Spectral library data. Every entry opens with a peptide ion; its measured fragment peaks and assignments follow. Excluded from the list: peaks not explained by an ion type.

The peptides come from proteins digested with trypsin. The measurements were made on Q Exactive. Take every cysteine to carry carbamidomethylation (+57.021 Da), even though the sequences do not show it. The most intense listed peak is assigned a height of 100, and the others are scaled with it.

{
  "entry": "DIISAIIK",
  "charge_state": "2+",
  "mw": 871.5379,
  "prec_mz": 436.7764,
  "mz": [84.081, 86.097, 88.040, 129.103, 130.086, 147.113, 199.181, 201.124, 227.175, 229.118, 242.187, 254.150, 260.197, 272.160, 373.280, 385.244, 444.319, 531.350, 644.433],
  "ab": [2.6, 46.9, 3.3, 5.4, 1.7, 8.7, 3.4, 100.0, 1.3, 12.8, 1.6, 13.1, 15.6, 27.6, 1.7, 16.0, 3.5, 26.6, 35.5],
  "label": ["K-NH3 immonium", "L/I immonium", "a(1)", "y(1)-H2O", "y(1)-NH3", "y(1)", "internal II-CO", "a(2)", "internal II", "b(2)", "y(2)-H2O", "internal ISA-H2O", "y(2)", "internal ISA", "y(3)", "internal IISA", "y(4)", "y(5)", "y(6)"]
}
Estimated probability: 0.99